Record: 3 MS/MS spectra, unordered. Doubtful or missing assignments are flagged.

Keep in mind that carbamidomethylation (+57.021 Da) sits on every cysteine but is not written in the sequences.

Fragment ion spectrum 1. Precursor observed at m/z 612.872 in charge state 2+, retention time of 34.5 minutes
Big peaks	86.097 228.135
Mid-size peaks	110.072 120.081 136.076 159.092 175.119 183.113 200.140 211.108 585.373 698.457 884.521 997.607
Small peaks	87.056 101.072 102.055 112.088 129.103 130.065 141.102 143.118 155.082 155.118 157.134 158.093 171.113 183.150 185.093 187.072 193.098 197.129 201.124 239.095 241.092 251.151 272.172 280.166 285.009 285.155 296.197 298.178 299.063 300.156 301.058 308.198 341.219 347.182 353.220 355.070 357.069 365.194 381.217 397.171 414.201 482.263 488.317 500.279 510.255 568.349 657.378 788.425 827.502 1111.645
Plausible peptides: {"INLGELPSLLR": "99%"}
What each peak is: 175.119 -> y1+ | 488.317 -> y4+ | 585.373 -> y5+ | 698.457 -> y6+ | 827.502 -> y7+ | 884.521 -> y8+ | 997.607 -> y9+ | 1111.645 -> y10+ | 228.135 -> b2+ | 341.219 -> b3+ | 158.093 -> y1-NH3+ | 568.349 -> y5-NH3+ | 211.108 -> b2-NH3+ | 381.217 -> b4-NH3+ | 510.255 -> b5-NH3+ | 200.140 -> a2+ | 143.118 -> internal-LG-CO | 171.113 -> internal-LG | 183.113 -> internal-SL-H2O | 185.093 -> internal-PS | 187.072 -> internal-GE | 201.124 -> internal-SL | 280.166 -> internal-LPS-H2O | 285.155 -> internal-NLG | 298.178 -> internal-LPS | 300.156 -> internal-LGE | 414.201 -> internal-NLGE | 86.097 -> immonium L/I | 87.056 -> immonium N | 102.055 -> immonium E | 112.088 -> immonium R-NH3

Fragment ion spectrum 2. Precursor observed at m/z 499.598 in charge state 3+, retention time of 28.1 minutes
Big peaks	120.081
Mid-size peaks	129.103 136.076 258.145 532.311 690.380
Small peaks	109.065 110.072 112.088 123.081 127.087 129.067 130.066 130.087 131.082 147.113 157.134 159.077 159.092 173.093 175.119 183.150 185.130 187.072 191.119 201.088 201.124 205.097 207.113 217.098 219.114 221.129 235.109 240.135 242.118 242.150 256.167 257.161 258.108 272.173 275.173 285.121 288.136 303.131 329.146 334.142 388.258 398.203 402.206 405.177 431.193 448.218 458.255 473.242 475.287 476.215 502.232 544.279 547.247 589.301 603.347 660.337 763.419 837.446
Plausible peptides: {"FGEAALAFSAGSIQK": "99%"}
What each peak is: 147.113 -> y1+ | 275.173 -> y2+ | 388.258 -> y3+ | 475.287 -> y4+ | 532.311 -> y5+ | 603.347 -> y6+ | 690.380 -> y7+ | 837.446 -> y8+ | 205.097 -> b2+ | 334.142 -> b3+ | 405.177 -> b4+ | 476.215 -> b5+ | 589.301 -> b6+ | 660.337 -> b7+ | 129.103 -> y1-H2O+ | 130.087 -> y1-NH3+ | 257.161 -> y2-H2O+ | 258.145 -> y2-NH3+ | 448.218 -> a5+ | 129.067 -> internal-AG | 131.082 -> internal-SA-CO | 157.134 -> internal-AL-CO | 159.077 -> internal-SA | 173.093 -> internal-EA-CO | 185.130 -> internal-AL | 187.072 -> internal-GE | 191.119 -> internal-AF-CO | 201.088 -> internal-EA | 201.124 -> internal-SI | 207.113 -> internal-FS-CO | 217.098 -> internal-FS-H2O | 219.114 -> internal-AF | 235.109 -> internal-FS | 242.150 -> internal-IQ | 256.167 -> internal-AAL | 258.108 -> internal-GEA | 303.131 -> internal-SAGS | 329.146 -> internal-GEAA | 120.081 -> immonium F

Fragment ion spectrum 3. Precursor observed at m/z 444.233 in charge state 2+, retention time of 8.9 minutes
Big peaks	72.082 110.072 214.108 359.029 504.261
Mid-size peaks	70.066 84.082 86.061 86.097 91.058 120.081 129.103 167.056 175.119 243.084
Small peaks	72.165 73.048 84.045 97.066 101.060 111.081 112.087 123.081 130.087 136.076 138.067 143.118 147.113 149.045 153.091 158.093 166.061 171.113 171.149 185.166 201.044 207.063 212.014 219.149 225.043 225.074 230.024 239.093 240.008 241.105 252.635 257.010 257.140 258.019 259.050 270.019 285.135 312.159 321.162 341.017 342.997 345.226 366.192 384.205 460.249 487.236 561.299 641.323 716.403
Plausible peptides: {"VFHPMTR": "65%"}
What each peak is: 175.119 -> y1+ | 504.261 -> y4+ | 252.635 -> y4++ | 641.323 -> y5+ | 321.162 -> y5++ | 384.205 -> b3+ | 158.093 -> y1-NH3+ | 487.236 -> y4-NH3+ | 312.159 -> y5-H2O++ | 366.192 -> b3-H2O+ | 219.149 -> a2+ | 70.066 -> immonium P | 72.082 -> immonium V | 110.072 -> immonium H | 112.087 -> immonium R-NH3 | 120.081 -> immonium F

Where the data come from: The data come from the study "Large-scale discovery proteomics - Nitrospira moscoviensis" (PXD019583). Organism: Nitrospira moscoviensis. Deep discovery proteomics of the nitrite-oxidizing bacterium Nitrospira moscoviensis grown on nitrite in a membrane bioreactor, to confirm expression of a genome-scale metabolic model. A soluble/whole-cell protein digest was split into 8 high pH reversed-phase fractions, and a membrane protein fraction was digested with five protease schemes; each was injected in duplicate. Cleaved with trypsin. Recorded on Q Exactive.